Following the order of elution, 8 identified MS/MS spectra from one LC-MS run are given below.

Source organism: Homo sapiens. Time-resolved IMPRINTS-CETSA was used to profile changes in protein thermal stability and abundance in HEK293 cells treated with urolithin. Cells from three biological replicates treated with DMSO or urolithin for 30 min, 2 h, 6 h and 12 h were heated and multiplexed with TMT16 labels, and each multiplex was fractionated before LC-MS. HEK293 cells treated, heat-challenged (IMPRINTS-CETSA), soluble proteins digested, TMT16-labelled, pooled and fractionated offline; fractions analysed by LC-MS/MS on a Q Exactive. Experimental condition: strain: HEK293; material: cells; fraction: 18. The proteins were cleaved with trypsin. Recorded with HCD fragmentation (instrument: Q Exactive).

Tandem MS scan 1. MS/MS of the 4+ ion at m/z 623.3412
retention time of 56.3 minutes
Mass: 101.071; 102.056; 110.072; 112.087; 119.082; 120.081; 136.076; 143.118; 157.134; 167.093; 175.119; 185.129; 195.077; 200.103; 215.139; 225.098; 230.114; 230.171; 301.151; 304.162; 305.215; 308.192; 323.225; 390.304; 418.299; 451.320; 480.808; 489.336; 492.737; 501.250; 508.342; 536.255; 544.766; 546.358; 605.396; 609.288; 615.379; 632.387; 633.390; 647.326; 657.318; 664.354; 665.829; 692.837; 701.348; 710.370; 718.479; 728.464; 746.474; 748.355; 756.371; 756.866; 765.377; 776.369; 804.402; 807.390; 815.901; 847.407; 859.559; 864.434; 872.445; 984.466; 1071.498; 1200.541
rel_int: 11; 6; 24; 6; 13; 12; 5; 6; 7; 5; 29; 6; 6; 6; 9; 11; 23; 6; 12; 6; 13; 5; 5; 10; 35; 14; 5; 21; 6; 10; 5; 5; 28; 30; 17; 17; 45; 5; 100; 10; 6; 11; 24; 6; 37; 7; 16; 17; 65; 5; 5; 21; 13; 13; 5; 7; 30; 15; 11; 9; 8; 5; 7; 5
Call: [TMTpro]-LAGSLLTQALESHAEGFRER isolated at M+1 - 99%
Monoisotopic mass: 2488.3359 Da
Explained intensity: 90%
Source protein: Mannosyl-oligosaccharide glucosidase (MOGS, Q13724)
Residues: 352-371
Assigned peaks: {"175.119": "y1", "304.162": "y2", "664.354": "y5", "864.434": "y7", "501.250": "y8++", "544.766": "y9++", "609.288": "y10++", "665.829": "y11++", "701.348": "y12++", "765.377": "y13++", "815.901": "y14++", "872.445": "y15++", "418.299": "b1", "489.336": "b2", "546.358": "b3", "633.390": "b4", "746.474": "b5", "859.559": "b6", "647.326": "y5-NH3", "776.369": "y6-NH3", "847.407": "y7-NH3", "984.466": "y8-NH3", "492.737": "y8-NH3++", "1071.498": "y9-NH3", "536.255": "y9-NH3++", "1200.541": "y10-NH3", "657.318": "y11-NH3++", "692.837": "y12-NH3++", "756.371": "y13-H2O++", "756.866": "y13-NH3++", "807.390": "y14-NH3++", "615.379": "b4-H2O", "728.464": "b5-H2O", "390.304": "a1", "605.396": "a4", "718.479": "a5", "157.134": "int. AL-CO", "185.129": "int. AL", "200.103": "int. QA", "215.139": "int. LT", "225.098": "int. SH", "230.114": "int. TQ", "301.151": "int. TQA", "101.071": "immonium Q", "102.056": "immonium E", "110.072": "immonium H", "112.087": "immonium R-NH3", "120.081": "immonium F", "305.215": "cleaved tag"}

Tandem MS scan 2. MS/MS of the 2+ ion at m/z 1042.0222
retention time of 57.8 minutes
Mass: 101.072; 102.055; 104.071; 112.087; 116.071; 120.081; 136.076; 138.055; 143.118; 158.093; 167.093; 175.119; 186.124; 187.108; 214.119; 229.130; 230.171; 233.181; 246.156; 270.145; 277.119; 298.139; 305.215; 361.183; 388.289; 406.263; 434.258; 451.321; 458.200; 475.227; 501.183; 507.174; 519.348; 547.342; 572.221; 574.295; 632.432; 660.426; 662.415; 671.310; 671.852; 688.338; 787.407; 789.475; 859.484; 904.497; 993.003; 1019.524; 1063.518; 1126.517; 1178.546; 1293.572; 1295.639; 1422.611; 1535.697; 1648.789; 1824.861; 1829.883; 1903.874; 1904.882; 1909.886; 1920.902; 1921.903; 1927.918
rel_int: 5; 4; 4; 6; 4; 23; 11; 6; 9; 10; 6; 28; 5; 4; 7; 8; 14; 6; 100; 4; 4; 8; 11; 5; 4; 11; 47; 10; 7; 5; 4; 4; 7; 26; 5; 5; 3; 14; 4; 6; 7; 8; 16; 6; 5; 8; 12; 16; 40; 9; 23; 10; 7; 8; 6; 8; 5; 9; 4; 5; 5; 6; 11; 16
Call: [TMTpro]-ELIEDDFEVNVNDAR isolated at M+1 - 99%
Monoisotopic mass: 2081.0238 Da
Explained intensity: 72%
Source protein: ESF1 homolog (ESF1, Q9H501)
Residues: 747-761
Assigned peaks: {"175.119": "y1", "246.156": "y2", "361.183": "y3", "475.227": "y4", "574.295": "y5", "688.338": "y6", "787.407": "y7", "1063.518": "y9", "1178.546": "y10", "1293.572": "y11", "1422.611": "y12", "1535.697": "y13", "1648.789": "y14", "434.258": "b1", "547.342": "b2", "660.426": "b3", "789.475": "b4", "904.497": "b5", "1019.524": "b6", "1295.639": "b8", "158.093": "y1-NH3", "229.130": "y2-NH3", "458.200": "y4-NH3", "671.310": "y6-NH3", "406.263": "a1", "519.348": "a2", "632.432": "a3", "186.124": "int. VN-CO", "214.119": "int. VN", "277.119": "int. FE", "507.174": "int. EDDF", "102.055": "immonium E", "112.087": "immonium R-NH3", "120.081": "immonium F", "305.215": "cleaved tag"}

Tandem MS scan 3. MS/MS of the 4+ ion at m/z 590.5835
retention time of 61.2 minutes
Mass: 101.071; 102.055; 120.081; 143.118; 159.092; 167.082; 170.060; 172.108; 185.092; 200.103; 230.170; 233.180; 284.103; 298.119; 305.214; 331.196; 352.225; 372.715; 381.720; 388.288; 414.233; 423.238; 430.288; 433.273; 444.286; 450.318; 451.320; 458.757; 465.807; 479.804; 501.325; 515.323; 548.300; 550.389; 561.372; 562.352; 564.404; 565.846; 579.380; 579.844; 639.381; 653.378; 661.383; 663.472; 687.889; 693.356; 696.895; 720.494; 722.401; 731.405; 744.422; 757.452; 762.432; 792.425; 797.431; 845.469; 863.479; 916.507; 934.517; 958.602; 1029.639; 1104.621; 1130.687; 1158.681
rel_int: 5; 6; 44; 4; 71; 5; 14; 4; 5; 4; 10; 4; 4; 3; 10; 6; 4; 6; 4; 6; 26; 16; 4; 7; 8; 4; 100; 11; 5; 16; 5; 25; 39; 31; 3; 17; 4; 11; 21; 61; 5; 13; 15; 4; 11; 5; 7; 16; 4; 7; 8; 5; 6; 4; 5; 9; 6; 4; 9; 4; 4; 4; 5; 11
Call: [TMTpro]-RLEALAAEFSSNWQK[TMTpro] isolated at M+1 - 99%
Monoisotopic mass: 2357.2989 Da
Explained intensity: 58%
Source protein: SUN domain-containing protein 2 (SUN2, Q9UH99)
Residues: 286-300
Assigned peaks: {"451.320": "y1", "579.380": "y2", "352.225": "b3++", "444.286": "b5++", "958.602": "b6", "479.804": "b6++", "1029.639": "b7", "515.323": "b7++", "1158.681": "b8", "579.844": "b8++", "653.378": "b9++", "696.895": "b10++", "797.431": "b12++", "561.372": "y2-H2O", "562.352": "y2-NH3", "757.452": "b4-NH3", "687.889": "b10-H2O++", "731.405": "b11-H2O++", "1130.687": "a8", "101.071": "immonium Q", "102.055": "immonium E", "120.081": "immonium F", "159.092": "immonium W", "305.214": "cleaved tag"}

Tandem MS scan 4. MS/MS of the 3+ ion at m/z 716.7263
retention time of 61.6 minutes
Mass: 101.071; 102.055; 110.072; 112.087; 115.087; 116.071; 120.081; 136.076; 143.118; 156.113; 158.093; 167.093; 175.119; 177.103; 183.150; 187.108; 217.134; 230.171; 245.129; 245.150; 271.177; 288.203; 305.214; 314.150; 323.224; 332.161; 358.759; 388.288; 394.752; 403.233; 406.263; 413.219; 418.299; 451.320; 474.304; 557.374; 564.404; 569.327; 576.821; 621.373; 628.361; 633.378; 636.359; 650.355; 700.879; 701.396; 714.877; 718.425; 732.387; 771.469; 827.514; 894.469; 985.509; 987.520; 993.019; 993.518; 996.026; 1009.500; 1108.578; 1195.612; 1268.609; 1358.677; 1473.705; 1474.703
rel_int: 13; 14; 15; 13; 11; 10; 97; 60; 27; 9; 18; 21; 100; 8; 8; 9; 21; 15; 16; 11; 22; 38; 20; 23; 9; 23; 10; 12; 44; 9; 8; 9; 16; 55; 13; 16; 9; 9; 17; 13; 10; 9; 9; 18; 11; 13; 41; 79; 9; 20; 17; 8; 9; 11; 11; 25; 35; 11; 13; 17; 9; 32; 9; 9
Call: [TMTpro]-LRVDYSGGFEPFSVLR isolated at M+2 - 99%
Monoisotopic mass: 2145.1543 Da
Explained intensity: 64%
Source protein: Double-strand break repair protein MRE11 (MRE11, P49959)
Residues: 365-380
Assigned peaks: {"175.119": "y1", "288.203": "y2", "474.304": "y4", "621.373": "y5", "718.425": "y6", "1108.578": "y10", "1195.612": "y11", "1358.677": "y12", "1473.705": "y13", "418.299": "b1", "394.752": "b4++", "576.821": "b8++", "650.355": "b9++", "714.877": "b10++", "158.093": "y1-NH3", "271.177": "y2-NH3", "701.396": "y6-NH3", "557.374": "b2-NH3", "771.469": "b4-NH3", "187.108": "int. SV", "217.134": "int. PF-CO", "245.129": "int. PF", "314.150": "int. PFS-H2O", "332.161": "int. PFS", "102.055": "immonium E", "112.087": "immonium R-NH3", "120.081": "immonium F", "136.076": "immonium Y", "305.214": "cleaved tag", "1474.703": "y13 13C"}

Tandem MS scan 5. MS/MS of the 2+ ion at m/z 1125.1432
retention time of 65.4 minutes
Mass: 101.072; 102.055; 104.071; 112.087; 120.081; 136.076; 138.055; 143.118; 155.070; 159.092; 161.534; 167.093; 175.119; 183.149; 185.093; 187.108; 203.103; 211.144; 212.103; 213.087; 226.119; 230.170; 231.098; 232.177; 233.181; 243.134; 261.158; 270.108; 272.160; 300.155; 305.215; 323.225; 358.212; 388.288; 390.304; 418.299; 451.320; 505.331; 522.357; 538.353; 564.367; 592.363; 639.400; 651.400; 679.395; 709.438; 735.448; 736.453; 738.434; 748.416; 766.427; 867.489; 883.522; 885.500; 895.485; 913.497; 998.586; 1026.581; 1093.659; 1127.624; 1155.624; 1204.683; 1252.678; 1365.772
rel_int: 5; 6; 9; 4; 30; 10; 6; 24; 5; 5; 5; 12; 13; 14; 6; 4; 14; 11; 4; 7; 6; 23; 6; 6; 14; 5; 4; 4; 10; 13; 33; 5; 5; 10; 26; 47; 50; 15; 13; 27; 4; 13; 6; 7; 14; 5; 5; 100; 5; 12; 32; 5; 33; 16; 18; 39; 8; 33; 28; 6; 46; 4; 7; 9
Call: [TMTpro]-ISSSSFIEPIFPTSK[TMTpro] isolated at M+1 - 99%
Monoisotopic mass: 2247.2648 Da
Explained intensity: 73%
Source protein: Protein O-mannosyl-transferase TMTC3 (TMTC3, Q6ZXV5)
Residues: 819-833
Assigned peaks: {"451.320": "y1", "538.353": "y2", "639.400": "y3", "736.453": "y4", "883.522": "y5", "1093.659": "y7", "418.299": "b1", "505.331": "b2", "592.363": "b3", "679.395": "b4", "766.427": "b5", "913.497": "b6", "1026.581": "b7", "1155.624": "b8", "1252.678": "b9", "1365.772": "b10", "1204.683": "y8-H2O", "748.416": "b5-H2O", "895.485": "b6-H2O", "390.304": "a1", "564.367": "a3", "651.400": "a4", "738.434": "a5", "885.500": "a6", "998.586": "a7", "1127.624": "a8", "183.149": "int. PI-CO", "211.144": "int. PI", "243.134": "int. IE", "261.158": "int. FI", "358.212": "int. PIF", "102.055": "immonium E", "120.081": "immonium F", "305.215": "cleaved tag"}

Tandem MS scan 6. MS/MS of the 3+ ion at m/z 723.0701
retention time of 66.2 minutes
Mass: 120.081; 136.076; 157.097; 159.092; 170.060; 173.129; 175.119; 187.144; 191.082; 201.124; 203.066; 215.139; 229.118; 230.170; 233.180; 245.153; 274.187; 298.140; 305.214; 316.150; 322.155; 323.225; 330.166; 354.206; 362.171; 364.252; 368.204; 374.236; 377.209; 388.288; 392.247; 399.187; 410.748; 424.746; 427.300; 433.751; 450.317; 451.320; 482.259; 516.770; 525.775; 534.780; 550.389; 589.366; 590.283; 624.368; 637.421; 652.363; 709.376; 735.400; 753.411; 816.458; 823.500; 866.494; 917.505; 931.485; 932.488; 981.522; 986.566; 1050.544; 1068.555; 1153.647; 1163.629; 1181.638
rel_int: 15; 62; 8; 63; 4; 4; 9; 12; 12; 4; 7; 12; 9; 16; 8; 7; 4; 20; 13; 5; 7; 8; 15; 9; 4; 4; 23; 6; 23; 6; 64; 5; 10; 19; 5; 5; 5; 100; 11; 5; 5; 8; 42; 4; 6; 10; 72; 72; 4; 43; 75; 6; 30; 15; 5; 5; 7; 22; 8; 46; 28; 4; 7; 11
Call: [TMTpro]-SPYTLDSLYWSVK[TMTpro] - 99%
Monoisotopic mass: 2166.1858 Da
Precursor mass error: +1.2 ppm
Explained intensity: 76%
Source protein: Ribosomal biogenesis protein LAS1L (LAS1L, Q9Y4W2)
Residues: 528-540
Assigned peaks: {"451.320": "y1", "550.389": "y2", "637.421": "y3", "823.500": "y4", "986.566": "y5", "392.247": "b1", "652.363": "b3", "753.411": "b4", "866.494": "b5", "981.522": "b6", "1068.555": "b7", "1181.638": "b8", "735.400": "b4-H2O", "1050.544": "b7-H2O", "1163.629": "b8-H2O", "364.252": "a1", "624.368": "a3", "1153.647": "a8", "173.129": "int. SL-CO", "187.144": "int. TL-CO", "201.124": "int. SL", "203.066": "int. DS", "215.139": "int. TL", "229.118": "int. LD", "298.140": "int. LDS-H2O", "316.150": "int. LDS", "330.166": "int. TLD", "362.171": "int. PYT", "590.283": "int. PYTLD", "136.076": "immonium Y", "159.092": "immonium W", "305.214": "cleaved tag"}

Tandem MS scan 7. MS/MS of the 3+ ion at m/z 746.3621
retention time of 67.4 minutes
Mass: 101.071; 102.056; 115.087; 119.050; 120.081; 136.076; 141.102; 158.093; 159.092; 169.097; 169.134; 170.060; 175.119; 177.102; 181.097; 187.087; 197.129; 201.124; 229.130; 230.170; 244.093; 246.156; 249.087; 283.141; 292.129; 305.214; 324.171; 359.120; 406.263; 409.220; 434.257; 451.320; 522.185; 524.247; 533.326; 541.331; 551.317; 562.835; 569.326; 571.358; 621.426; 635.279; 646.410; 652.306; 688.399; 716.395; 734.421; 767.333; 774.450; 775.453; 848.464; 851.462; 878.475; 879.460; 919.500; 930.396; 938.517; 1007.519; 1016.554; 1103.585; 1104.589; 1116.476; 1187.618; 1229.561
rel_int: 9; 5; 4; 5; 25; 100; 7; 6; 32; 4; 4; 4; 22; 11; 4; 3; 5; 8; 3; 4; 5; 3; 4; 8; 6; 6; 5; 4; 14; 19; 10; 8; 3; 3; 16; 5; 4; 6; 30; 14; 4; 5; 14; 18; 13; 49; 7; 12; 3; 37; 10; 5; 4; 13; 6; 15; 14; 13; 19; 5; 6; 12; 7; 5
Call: [TMTpro]-TYFYQLWYDQDYAR isolated at M+1 - 99%
Monoisotopic mass: 2235.0598 Da
Explained intensity: 64%
Source protein: DNA (cytosine-5)-methyltransferase 1 (DNMT1, P26358)
Residues: 862-875
Assigned peaks: {"175.119": "y1", "246.156": "y2", "409.220": "y3", "524.247": "y4", "652.306": "y5", "767.333": "y6", "930.396": "y7", "1116.476": "y8", "1229.561": "y9", "406.263": "b1", "569.326": "b2", "716.395": "b3", "879.460": "b4", "1007.519": "b5", "158.093": "y1-NH3", "229.130": "y2-NH3", "635.279": "y5-NH3", "551.317": "b2-H2O", "1103.585": "b6-NH3", "541.331": "a2", "688.399": "a3", "851.462": "a4", "244.093": "int. DQ", "292.129": "int. YQ", "359.120": "int. DQD", "522.185": "int. YDQD", "101.071": "immonium Q", "120.081": "immonium F", "136.076": "immonium Y", "159.092": "immonium W", "305.214": "cleaved tag", "1104.589": "b6-NH3 13C"}

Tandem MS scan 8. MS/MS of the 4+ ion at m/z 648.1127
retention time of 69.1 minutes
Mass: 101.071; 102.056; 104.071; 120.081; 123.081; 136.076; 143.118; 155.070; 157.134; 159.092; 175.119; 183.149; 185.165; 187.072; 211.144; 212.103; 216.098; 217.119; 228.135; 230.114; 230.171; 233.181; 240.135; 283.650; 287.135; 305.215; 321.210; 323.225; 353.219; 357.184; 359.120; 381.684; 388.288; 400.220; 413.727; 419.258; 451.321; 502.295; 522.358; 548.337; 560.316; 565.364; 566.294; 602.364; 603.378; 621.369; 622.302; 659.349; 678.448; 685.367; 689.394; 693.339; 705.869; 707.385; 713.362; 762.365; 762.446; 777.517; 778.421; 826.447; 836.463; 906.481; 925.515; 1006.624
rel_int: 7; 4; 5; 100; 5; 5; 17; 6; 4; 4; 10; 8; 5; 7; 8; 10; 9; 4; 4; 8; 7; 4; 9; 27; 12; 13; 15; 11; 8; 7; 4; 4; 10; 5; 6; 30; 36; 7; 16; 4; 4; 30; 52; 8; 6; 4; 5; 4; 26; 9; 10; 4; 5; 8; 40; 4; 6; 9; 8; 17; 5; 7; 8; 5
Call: [TMTpro]-NM[Oxidation]FLVGEGDSVITQVLNK[TMTpro] isolated at M+1 - 99%
Monoisotopic mass: 2587.4177 Da
Explained intensity: 58%
Source protein: PC4 and SFRS1-interacting protein (PSIP1, O75475)
Residues: 425-442
Assigned peaks: {"451.321": "y1", "565.364": "y2", "678.448": "y3", "777.517": "y4", "1006.624": "y6", "419.258": "b1", "566.294": "b2", "713.362": "b3", "826.447": "b4", "925.515": "b5", "548.337": "y2-NH3", "502.295": "b2-CH4SO", "762.446": "b4-CH4SO", "685.367": "a3", "187.072": "int. GE", "212.103": "int. TQ-H2O", "228.135": "int. QV", "230.114": "int. TQ", "359.120": "int. GEGD", "101.071": "immonium Q", "102.056": "immonium E", "120.081": "immonium F", "305.215": "cleaved tag"}